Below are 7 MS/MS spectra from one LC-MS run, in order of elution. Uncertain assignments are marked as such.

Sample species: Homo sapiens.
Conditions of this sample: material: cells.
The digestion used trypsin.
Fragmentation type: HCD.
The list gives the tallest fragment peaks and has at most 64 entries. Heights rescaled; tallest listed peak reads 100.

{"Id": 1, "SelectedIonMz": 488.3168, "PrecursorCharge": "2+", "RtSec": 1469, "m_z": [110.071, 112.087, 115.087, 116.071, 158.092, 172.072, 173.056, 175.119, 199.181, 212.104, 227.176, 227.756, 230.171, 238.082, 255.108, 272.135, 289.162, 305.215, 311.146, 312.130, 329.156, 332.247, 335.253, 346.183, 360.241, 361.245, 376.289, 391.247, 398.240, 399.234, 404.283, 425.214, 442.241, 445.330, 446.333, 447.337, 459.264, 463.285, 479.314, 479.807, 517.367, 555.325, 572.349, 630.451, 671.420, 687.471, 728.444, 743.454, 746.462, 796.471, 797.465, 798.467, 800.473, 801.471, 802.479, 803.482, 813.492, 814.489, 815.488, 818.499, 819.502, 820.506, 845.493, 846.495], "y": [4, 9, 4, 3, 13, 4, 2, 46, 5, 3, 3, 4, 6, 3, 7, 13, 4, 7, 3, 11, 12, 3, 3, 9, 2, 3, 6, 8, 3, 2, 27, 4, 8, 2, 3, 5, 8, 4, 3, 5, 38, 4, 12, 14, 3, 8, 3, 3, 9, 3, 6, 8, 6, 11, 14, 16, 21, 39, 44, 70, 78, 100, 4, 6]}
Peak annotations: nothing assigned
Assignment: unidentified

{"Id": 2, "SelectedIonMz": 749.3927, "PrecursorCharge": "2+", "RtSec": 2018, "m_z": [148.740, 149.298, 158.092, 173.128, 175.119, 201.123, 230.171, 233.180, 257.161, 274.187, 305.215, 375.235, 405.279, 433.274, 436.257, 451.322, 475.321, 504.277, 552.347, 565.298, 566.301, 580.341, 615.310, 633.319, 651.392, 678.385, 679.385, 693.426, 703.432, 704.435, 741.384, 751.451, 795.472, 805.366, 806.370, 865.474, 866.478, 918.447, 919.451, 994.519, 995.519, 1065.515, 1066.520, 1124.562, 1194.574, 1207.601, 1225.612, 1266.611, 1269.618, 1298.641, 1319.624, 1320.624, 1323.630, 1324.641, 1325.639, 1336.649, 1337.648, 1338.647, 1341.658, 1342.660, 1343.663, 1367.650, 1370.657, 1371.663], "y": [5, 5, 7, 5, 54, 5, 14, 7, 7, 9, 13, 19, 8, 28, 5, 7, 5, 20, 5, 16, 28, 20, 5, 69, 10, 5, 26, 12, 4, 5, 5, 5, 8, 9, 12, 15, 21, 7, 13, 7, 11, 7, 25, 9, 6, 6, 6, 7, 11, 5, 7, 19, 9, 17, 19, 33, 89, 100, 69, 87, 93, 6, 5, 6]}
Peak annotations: nothing assigned
Assignment: not identified

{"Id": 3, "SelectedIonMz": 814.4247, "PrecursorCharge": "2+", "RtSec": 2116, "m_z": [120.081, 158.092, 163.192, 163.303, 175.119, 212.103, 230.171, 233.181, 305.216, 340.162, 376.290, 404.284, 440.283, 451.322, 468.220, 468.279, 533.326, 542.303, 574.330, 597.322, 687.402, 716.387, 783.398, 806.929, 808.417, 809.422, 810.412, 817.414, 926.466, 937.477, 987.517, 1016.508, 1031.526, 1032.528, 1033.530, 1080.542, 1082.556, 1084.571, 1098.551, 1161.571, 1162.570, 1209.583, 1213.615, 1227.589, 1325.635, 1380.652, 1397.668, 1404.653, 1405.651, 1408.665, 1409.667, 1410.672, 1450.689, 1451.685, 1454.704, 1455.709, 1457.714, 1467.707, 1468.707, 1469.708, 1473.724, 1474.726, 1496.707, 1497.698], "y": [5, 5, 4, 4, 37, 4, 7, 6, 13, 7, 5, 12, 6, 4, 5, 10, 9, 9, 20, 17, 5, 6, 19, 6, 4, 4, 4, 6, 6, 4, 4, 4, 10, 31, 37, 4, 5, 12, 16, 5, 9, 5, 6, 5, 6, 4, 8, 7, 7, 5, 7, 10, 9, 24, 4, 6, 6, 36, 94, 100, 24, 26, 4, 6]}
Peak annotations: 175.119 (y(1)); 1031.526 (y(8)); 468.279 (b(1)); 597.322 (b(2)); 808.417 (b(4)); 158.092 (y(1)-NH3); 440.283 (a(1)); 120.081 (F immonium); 305.216 (whole tag); 809.422 (b(4) iso1)
Assignment: [TMTpro]-YEPNQQFLER (0.45)

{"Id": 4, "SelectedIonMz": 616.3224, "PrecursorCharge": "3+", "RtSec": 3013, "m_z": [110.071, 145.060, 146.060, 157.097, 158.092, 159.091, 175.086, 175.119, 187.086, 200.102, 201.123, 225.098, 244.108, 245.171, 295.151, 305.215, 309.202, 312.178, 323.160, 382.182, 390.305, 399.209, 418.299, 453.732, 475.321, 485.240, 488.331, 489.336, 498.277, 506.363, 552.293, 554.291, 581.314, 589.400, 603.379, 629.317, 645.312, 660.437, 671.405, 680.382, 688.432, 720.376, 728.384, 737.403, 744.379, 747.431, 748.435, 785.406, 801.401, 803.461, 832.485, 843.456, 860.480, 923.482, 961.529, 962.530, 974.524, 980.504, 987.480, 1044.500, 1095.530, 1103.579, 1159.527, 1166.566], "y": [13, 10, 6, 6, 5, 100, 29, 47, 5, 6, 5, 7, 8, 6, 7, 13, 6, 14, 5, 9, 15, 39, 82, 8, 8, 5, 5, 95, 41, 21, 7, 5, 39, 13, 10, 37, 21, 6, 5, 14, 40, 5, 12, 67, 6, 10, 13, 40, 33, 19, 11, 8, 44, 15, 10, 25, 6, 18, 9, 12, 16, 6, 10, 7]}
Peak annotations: nothing assigned
Assignment: no reliable match

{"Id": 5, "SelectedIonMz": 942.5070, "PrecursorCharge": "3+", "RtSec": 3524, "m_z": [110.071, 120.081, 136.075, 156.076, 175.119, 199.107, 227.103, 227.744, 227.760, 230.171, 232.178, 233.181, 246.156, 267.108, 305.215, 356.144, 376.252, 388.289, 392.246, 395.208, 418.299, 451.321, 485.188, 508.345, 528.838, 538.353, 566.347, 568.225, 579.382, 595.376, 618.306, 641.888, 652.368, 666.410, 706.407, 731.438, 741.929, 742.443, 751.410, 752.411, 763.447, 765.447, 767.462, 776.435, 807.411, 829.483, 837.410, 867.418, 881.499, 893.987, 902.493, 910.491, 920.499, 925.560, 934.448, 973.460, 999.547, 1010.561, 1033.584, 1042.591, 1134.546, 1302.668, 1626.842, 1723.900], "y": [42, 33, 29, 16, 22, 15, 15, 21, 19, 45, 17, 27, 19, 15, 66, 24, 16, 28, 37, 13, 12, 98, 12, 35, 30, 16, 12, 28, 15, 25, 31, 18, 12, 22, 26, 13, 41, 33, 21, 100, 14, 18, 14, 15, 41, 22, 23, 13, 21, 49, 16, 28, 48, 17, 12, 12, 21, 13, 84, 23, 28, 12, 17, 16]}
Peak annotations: 451.321 (y(1)); 508.345 (y(2)); 579.382 (y(3)); 666.410 (y(4)); 767.462 (y(5)); 881.499 (y(6)); 392.246 (b(1)); 807.411 (b(5)); 920.499 (b(6)); 1033.584 (b(7)); 246.156 (y(2)-NH3 2+); 902.493 (b(6)-H2O); 356.144 (int PEE); 485.188 (int PEEE); 305.215 (whole tag)
Assignment: [TMTpro]-SAENTILPEEETVVQNTSAGK[TMTpro] (0.99)

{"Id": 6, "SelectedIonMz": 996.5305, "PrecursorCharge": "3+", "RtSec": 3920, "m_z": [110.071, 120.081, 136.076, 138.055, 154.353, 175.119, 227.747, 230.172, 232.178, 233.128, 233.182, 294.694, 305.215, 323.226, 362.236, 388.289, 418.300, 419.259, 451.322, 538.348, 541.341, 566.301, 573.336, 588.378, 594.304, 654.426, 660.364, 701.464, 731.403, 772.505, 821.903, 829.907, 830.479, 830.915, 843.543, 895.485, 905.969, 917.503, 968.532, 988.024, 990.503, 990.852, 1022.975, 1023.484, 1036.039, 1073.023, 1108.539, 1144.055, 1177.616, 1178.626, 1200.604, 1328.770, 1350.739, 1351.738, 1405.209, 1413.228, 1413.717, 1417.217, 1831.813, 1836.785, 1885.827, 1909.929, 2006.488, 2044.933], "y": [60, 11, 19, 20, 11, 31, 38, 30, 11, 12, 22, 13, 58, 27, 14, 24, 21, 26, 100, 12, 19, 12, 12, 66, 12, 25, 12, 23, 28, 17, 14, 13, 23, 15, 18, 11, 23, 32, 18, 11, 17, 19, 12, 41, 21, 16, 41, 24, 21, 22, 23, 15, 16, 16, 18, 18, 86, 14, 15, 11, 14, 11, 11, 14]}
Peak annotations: nothing assigned
Assignment: no reliable match

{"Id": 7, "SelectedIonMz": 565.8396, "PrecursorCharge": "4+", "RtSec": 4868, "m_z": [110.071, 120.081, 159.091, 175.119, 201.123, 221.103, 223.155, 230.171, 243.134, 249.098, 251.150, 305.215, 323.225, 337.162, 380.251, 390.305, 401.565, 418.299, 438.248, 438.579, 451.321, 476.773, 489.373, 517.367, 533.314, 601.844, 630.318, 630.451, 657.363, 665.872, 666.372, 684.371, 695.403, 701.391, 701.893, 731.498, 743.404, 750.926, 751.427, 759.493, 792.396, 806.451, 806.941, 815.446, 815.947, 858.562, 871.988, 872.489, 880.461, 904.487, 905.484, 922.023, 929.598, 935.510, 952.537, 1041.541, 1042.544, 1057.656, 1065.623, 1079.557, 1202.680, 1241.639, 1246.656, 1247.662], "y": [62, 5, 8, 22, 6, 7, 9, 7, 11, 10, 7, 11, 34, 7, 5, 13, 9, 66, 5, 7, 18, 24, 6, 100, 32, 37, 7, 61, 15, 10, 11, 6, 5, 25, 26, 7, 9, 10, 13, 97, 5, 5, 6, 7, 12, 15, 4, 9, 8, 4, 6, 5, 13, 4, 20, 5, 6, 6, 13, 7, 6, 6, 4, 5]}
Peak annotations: nothing assigned
Assignment: no reliable match